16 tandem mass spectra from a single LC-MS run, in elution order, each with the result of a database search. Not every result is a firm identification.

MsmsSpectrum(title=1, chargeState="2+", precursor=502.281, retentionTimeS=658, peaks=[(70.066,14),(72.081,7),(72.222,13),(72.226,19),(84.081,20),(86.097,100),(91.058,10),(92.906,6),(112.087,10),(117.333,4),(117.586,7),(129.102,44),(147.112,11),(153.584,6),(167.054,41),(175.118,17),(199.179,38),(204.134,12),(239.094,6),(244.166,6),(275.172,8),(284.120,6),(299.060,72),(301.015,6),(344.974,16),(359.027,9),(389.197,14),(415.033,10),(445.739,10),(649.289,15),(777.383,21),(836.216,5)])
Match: ILKDC[+57.0215]VAGK - 99%
Modifications: carbamidomethylation on C5; Formula: C43H78N12O13S; Intensity explained: 51%; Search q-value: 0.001; Protein match: Putative NiFe hydrogenase small subunit (hupS, A0A088NA13)
Annotation: 86.10 = imm. L/I | 129.10 = y1-18 | 199.18 = a2 | 777.38 = y7 | 84.08 = imm. K-17 | 649.29 = y6 | 389.20 = y7^2 | 204.13 = y2 | 147.11 = y1 | 445.74 = y8^2 | 275.17 = y3 | 72.08 = imm. V

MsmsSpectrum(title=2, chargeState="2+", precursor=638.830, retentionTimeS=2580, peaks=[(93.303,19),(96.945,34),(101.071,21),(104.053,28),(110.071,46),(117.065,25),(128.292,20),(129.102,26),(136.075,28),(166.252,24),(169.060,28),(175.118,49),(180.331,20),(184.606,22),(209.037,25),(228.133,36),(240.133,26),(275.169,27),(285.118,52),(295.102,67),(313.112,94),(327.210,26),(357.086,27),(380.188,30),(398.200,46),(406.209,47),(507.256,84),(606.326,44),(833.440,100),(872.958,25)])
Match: EGGSIGAVVTMQK - 90%
Modifications: none; Formula: C53H93N15O19S; Intensity explained: 38%; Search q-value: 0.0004; Protein match: Putative Peptidase M20 (NITMOv2_4593, A0A0K2GJ51)
Annotation: 313.11 = b4-18 | 507.26 = y4 | 406.21 = y3 | 606.33 = y5 | 228.13 = internal-GAV | 104.05 = imm. M | 169.06 = b2-18 | 275.17 = y2 | 129.10 = y1-18 | 101.07 = imm. Q

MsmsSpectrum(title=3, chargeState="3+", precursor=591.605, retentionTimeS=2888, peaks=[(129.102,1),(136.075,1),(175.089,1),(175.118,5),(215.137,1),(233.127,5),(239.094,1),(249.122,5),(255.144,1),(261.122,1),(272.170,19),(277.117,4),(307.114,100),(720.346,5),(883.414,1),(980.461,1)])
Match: FEIEEADNHSTLDPR - 60%
Annotation: 272.17 = y2 | 249.12 = a2 | 175.12 = y1 | 277.12 = b2 | 255.14 = y2-17

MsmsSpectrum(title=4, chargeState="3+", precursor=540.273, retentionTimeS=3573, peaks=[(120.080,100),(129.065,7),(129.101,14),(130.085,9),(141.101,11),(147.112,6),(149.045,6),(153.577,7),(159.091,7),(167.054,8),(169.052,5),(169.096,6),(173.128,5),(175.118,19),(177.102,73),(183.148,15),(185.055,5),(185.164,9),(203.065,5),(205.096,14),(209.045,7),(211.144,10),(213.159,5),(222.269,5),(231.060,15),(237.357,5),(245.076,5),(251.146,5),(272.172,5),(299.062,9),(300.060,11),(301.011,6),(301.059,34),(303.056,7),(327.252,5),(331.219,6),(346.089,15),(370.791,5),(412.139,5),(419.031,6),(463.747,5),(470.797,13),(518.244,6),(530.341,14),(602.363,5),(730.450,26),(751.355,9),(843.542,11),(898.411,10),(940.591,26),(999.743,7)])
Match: GFDDDEPLSLNLRK - 90%
Modifications: none; Formula: C70H111N19O25; Intensity explained: 58%; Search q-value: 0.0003; Protein match: Outer membrane protein assembly factor BamA (NITMOv2_3540, A0A0K2GH52)
Annotation: 120.08 = imm. F | 177.10 = a2 | 940.59 = y8 | 730.45 = y6 | 183.15 = internal-PL-28 | 231.06 = internal-DD | 346.09 = internal-DDD | 129.10 = y1-18 | 530.34 = y4 | 205.10 = b2 | 470.80 = y8^2 | 843.54 = y7 | 211.14 = internal-PL | 130.09 = y1-17 | 147.11 = y1 | 245.08 = internal-DE | 203.07 = internal-DD-28

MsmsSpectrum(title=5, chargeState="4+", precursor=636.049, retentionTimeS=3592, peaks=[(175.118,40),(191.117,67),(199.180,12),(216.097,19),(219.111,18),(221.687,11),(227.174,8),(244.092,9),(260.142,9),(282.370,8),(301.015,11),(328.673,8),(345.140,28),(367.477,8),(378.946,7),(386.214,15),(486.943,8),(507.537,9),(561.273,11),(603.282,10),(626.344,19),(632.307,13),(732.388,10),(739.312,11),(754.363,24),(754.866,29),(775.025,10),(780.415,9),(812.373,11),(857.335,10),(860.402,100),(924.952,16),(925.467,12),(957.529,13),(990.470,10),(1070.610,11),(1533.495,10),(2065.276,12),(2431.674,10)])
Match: AFTNEMKPDAYRPDTTAAAWER - 90%
Modifications: none; Formula: C111H165N31O36S; Intensity explained: 59%; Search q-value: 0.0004; Protein match: Putative Carboxymethylenebutenolidase (NITMOv2_2241, A0A0K2GDG4)
Annotation: 860.40 = y15^2 | 191.12 = a2 | 175.12 = y1 | 754.87 = y13^2 iso1 | 345.14 = internal-TNE | 754.36 = y13^2 | 216.10 = internal-TN | 219.11 = b2 | 632.31 = y5 | 561.27 = y4 | 603.28 = internal-PDAYR | 775.03 = y20^3 | 260.14 = internal-MK | 244.09 = internal-NE

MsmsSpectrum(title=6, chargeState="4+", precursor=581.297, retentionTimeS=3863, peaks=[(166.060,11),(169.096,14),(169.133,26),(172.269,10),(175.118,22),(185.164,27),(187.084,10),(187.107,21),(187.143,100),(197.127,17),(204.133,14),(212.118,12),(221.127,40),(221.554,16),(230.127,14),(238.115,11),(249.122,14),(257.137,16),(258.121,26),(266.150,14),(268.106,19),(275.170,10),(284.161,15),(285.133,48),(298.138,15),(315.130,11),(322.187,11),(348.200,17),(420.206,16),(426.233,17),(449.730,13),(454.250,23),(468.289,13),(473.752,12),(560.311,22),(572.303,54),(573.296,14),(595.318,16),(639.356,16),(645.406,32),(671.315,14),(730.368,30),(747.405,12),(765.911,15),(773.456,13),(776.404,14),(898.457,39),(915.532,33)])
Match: AWVDAGAVSAAPVSAAPASAPAEAGK - 90%
Modifications: none; Formula: C102H160N28O34; Intensity explained: 31%; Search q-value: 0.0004; Protein match: Putative Cytochrome c (NITMOv2_0731, A0A0K2G980)
Annotation: 572.30 = y6 | 898.46 = y10 | 730.37 = y8 | 258.12 = b2 | 187.11 = y2-17 | 426.23 = internal-PVSAA | 298.14 = internal-PAE | 284.16 = internal-PVS | 266.15 = internal-PVS-18 | 671.32 = b7 | 204.13 = y2 | 230.13 = a2 | 449.73 = y10^2 | 315.13 = internal-DAGA | 275.17 = y3

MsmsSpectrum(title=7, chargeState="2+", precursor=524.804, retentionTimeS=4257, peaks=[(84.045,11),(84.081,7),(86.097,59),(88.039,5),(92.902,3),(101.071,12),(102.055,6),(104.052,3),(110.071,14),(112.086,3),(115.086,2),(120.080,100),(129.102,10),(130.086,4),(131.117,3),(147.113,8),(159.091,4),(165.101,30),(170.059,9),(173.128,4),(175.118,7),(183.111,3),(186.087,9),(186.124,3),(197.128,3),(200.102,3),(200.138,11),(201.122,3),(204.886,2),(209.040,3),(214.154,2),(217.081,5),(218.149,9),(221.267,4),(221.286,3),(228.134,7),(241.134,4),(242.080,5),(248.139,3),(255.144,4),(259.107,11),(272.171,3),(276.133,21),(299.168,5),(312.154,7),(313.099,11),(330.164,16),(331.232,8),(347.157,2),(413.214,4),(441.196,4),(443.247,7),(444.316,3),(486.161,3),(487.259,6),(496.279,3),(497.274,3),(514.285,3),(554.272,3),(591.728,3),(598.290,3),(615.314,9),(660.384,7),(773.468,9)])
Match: FQISELLAK - 99%
Modifications: none; Formula: C49H81N11O14; Intensity explained: 62%; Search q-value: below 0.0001; Protein match: Putative heavy metal efflux pump protein CzcC (NITMOv2_2911, A0A0K2GFD8)
Annotation: 120.08 = imm. F | 86.10 = imm. L/I | 276.13 = b2 | 330.16 = internal-ISE | 101.07 = imm. Q | 259.11 = b2-17 | 200.14 = y2-18 | 84.05 = imm. E-18 | 129.10 = y1-18 | 773.47 = y7 | 218.15 = y2 | 331.23 = y3 | 147.11 = y1 | 660.38 = y6 | 312.15 = internal-ISE-18 | 443.25 = internal-ISEL | 84.08 = imm. K-17 | 102.06 = imm. E | 217.08 = internal-SE | 130.09 = y1-17 | 201.12 = y2-17 | 444.32 = y4 | 248.14 = a2

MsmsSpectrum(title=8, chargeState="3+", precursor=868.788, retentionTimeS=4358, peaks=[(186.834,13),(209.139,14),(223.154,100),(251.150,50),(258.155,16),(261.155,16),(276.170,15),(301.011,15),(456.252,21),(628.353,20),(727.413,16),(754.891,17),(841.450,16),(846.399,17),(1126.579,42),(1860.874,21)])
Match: HITYLVNAAGYFKPTPFLDHTAK - 90%
Modifications: none; Formula: C124H182N30O32; Intensity explained: 68%; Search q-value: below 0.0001; Protein match: Putative 3-oxoacyl-(Acyl-carrier-protein) reductase (NITMOv2_4239, A0A0K2GI21)
Annotation: 223.15 = a2 | 251.15 = b2 | 1126.58 = y10 | 456.25 = y4 | 628.35 = b5 | 727.41 = b6 | 841.45 = b7 | 276.17 = internal-FK

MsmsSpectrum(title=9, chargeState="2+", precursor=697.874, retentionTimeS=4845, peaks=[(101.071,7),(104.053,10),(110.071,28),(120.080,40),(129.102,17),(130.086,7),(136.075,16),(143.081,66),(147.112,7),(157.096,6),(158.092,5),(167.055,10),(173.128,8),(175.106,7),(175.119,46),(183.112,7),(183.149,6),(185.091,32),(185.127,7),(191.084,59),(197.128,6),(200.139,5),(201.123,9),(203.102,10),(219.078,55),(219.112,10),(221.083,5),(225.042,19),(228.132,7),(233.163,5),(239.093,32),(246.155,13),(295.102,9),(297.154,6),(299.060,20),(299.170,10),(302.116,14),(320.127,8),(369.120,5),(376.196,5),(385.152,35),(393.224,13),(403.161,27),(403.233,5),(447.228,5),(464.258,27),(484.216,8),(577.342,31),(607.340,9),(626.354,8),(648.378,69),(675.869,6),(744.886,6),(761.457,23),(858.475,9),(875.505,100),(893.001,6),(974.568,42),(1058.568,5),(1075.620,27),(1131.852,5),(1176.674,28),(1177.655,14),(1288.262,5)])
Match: SMTTVNLALAFAR - 99%
Modifications: none; Formula: C61H103N17O18S; Intensity explained: 67%; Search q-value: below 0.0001; Protein match: Iron-sulfur cluster carrier protein (NITMOv2_0339, A0A0K2G844)
Annotation: 875.51 = y8 | 648.38 = y6 | 191.08 = a2 | 219.08 = b2 | 175.12 = y1 | 974.57 = y9 | 120.08 = imm. F | 185.09 = internal-TT-18 | 577.34 = y5 | 1176.67 = y11 | 1075.62 = y10 | 464.26 = y4 | 403.16 = b4-18 | 761.46 = y7 | 302.12 = b3-18 | 246.16 = y2 | 393.22 = y3 | 299.17 = internal-NLA | 219.11 = internal-AF | 104.05 = imm. M | 203.10 = internal-TT | 201.12 = internal-TV | 858.48 = y8-17 | 320.13 = b3 | 173.13 = internal-TV-28 | 183.11 = internal-TV-18 | 175.11 = internal-TT-28 | 185.13 = internal-LA | 228.13 = internal-NL | 376.20 = y3-17 | 158.09 = y1-17 | 447.23 = y4-17 | 200.14 = internal-NL-28 | 403.23 = internal-ALAF

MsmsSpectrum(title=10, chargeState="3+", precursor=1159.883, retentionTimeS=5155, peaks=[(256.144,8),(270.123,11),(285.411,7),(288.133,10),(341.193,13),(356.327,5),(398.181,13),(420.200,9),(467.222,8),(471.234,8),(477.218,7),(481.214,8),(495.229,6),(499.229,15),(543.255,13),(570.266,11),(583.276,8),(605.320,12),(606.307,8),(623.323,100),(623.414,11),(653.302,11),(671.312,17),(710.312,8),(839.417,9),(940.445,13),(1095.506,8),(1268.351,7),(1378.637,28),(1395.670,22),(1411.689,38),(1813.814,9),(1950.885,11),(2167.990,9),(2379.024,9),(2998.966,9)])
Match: AGTWTATPWSGAGLAVHTGEDPFNITTDPNAHGK - 30%; alternatively AGTWTATPWSGAGIAVHTGEDPFNITTDPNAHGK - 30%
Annotation for the first candidate: 623.32 = y6 | 1411.69 = y13 | 671.31 = b7-18 | 499.23 = b5-18 | 398.18 = b4-18 | 341.19 = y3 | 940.45 = y9 | 1950.89 = y18 | 570.27 = b6-18 | 270.12 = internal-TW-18 | 288.13 = internal-TW | 420.20 = y8^2 | 1813.81 = y17 | 477.22 = internal-PNAHG

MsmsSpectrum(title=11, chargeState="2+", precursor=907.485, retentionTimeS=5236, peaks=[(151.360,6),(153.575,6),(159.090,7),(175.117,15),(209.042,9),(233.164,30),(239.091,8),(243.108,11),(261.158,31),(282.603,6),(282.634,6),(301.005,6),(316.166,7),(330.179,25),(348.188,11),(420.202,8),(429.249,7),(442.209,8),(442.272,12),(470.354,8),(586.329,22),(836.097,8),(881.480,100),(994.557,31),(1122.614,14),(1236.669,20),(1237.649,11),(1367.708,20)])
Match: LFSVMNQLPVNELGPR - 99%
Modifications: none; Formula: C81H132N22O23S; Intensity explained: 72%; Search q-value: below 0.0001; Protein match: Putative Regulatory protein, MerR family (NITMOv2_0130, A0A0K2G6L3)
Annotation: 881.48 = y8 | 994.56 = y9 | 261.16 = b2 | 233.16 = a2 | 330.18 = b3-18 | 1367.71 = y12 | 1236.67 = y11 | 175.12 = y1 | 1122.61 = y10 | 442.27 = y4 | 243.11 = internal-NQ | 348.19 = b3 | 429.25 = b4-18

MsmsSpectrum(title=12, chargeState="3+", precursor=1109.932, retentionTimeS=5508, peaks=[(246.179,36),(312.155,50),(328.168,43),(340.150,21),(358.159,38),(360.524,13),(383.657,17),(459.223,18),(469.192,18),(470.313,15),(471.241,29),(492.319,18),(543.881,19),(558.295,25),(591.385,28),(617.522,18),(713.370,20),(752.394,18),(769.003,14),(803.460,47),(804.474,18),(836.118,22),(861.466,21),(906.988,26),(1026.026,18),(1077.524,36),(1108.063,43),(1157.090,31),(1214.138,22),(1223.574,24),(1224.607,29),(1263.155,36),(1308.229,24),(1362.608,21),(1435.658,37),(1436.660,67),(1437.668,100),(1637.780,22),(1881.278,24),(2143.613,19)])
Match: IIEDLEPKPGRPFTNTQNYVIVPDVFVVK - 90%
Modifications: none; Formula: C155H243N37O44; Intensity explained: 36%; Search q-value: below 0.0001; Protein match: RNA polymerase, sigma-54 (Sigma N) factor (rpoN, A0A0K2G9L8)
Annotation: 312.16 = internal-VPD | 803.46 = y7 | 358.16 = internal-IED | 246.18 = y2 | 1263.16 = b22^2 | 1157.09 = b20^2 | 471.24 = b4 | 591.39 = y5 | 1308.23 = y23^2 | 340.15 = internal-IED-18 | 713.37 = b6 | 492.32 = y4 | 1026.03 = b18^2 | 459.22 = internal-PDVF

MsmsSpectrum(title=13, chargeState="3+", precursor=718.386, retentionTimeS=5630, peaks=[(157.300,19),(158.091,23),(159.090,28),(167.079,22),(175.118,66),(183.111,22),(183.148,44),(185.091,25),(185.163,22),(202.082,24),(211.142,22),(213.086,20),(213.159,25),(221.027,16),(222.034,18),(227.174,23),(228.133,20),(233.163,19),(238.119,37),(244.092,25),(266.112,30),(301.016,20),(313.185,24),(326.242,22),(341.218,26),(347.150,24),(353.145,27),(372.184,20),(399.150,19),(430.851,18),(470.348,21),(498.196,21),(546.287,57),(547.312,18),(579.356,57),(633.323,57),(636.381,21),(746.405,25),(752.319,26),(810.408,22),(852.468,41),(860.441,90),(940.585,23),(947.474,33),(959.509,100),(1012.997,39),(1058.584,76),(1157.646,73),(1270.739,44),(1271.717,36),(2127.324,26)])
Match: [-17.0265]-QTADGSNLILVVVNLSPHHR - 99%
Modifications: cyclisation to pyroglutamate on the N-terminus; Formula: C94H153N29O29; Intensity explained: 58%; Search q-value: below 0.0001; Protein match: Alpha-1,4-glucan:maltose-1-phosphate maltosyltransferase (glgE, A0A0K2GI06)
Annotation: 959.51 = y8 | 860.44 = y7 | 1058.58 = y9 | 1157.65 = y10 | 175.12 = y1 | 633.32 = y5 | 546.29 = y4 | 1270.74 = y11 | 266.11 = b3-18 | 752.32 = b8-18 | 341.22 = internal-NLI | 213.16 = internal-LV | 244.09 = internal-ADG | 185.09 = a2 | 746.41 = y6 | 313.19 = internal-VVN | 202.08 = internal-SN | 227.17 = internal-LI | 158.09 = y1-17 | 185.16 = internal-LV-28 | 326.24 = internal-ILV | 213.09 = b2 | 228.13 = internal-NL | 372.18 = internal-GSNL | 399.15 = b4

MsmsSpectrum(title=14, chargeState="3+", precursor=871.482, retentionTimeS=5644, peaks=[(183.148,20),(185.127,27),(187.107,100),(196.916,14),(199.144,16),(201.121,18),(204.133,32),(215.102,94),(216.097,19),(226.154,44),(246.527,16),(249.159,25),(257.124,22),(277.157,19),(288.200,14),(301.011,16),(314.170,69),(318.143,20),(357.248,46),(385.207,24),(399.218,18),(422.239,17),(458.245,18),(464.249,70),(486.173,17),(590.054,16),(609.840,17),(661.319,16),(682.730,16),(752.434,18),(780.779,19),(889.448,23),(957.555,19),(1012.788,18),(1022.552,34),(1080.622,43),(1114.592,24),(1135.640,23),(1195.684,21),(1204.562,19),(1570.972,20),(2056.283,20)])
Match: DVVALASWLSTFKNPSVNTPKPIK - 90%
Modifications: none; Formula: C121H194N30O34; Intensity explained: 38%; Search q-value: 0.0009; Protein match: Putative Monoheme cytochrome c (NITMOv2_0733, A0A0K2G8I5)
Annotation: 187.11 = a2 | 215.10 = b2 | 464.25 = internal-STFK | 314.17 = b3 | 357.25 = y3 | 1022.55 = y18^2 | 385.21 = b4

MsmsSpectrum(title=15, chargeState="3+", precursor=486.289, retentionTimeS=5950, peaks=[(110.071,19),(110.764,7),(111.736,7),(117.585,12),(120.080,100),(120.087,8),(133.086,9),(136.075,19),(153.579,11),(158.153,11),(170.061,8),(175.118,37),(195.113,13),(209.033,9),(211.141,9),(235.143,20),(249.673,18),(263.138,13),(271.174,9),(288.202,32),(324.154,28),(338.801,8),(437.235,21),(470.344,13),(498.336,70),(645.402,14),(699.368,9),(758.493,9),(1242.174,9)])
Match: YVLPPEIFPILR - 99%
Modifications: none; Formula: C73H113N15O16; Intensity explained: 76%; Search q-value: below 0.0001; Protein match: UTP--glucose-1-phosphate uridylyltransferase (galU, A0A0K2GG59)
Annotation: 120.08 = imm. F | 498.34 = y4 | 175.12 = y1 | 288.20 = y2 | 324.15 = internal-PPE | 437.24 = internal-LPPE | 235.14 = a2 | 136.08 = imm. Y | 249.67 = y4^2 | 645.40 = y5 | 195.11 = internal-PP | 263.14 = b2 | 758.49 = y6 | 211.14 = internal-LP | 699.37 = b6 | 271.17 = y2-17

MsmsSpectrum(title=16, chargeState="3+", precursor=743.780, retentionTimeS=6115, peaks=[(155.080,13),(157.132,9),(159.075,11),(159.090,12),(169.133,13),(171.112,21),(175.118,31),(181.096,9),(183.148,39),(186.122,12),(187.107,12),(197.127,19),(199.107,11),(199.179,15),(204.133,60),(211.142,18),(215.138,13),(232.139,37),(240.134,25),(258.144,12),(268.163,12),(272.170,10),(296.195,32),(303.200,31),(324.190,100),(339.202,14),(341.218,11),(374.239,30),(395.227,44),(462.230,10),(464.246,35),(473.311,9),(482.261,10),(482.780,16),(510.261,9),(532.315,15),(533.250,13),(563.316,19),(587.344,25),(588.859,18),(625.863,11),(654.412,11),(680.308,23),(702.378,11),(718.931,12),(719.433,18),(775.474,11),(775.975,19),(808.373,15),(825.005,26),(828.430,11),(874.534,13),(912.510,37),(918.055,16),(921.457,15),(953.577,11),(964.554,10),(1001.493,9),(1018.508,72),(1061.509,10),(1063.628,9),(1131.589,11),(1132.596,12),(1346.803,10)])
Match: [-17.0265]-QLVASVVLEQRPLVQLVAVGK - 99%
Modifications: cyclisation to pyroglutamate on the N-terminus; Formula: C102H177N27O28; Intensity explained: 47%; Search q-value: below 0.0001; Protein match: Uncharacterized protein (NITMOv2_3138, A0A0K2GG02)
Annotation: 324.19 = b3 | 204.13 = y2 | 395.23 = b4 | 464.25 = b5-18 | 296.20 = a3 | 303.20 = y3 | 374.24 = y4 | 825.01 = y15^2 | 240.13 = internal-VAS-18 | 775.98 = y14^2 iso1 | 563.32 = b6-18 | 197.13 = a2 | 719.43 = y13^2 iso1 | 918.06 = y17^2 | 874.53 = y16^2 | 718.93 = y13^2 | 186.12 = y2-18 | 187.11 = y2-17 | 258.14 = internal-VAS | 775.47 = y14^2 | 654.41 = y12^2 | 953.58 = y18^2 | 341.22 = internal-LVQ | 482.26 = b5 | 473.31 = y5

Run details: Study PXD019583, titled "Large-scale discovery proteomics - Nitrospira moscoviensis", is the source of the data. Organism: Nitrospira moscoviensis. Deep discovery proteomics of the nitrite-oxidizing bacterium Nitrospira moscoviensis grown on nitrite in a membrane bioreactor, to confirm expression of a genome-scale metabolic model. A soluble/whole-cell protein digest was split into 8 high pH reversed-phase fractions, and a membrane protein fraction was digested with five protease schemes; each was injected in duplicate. The sample: run type: fraction series; strain: M-1; genome: NZ_CP011801.1; material: cells; medium: NOB mineral salts medium with nitrite; setting: membrane bioreactor, steady state; extract: soluble protein fraction, high pH reversed-phase fractionated; fraction: high pH fraction 8. The peptides result from digestion with trypsin. The experiment used Q Exactive as its mass spectrometer.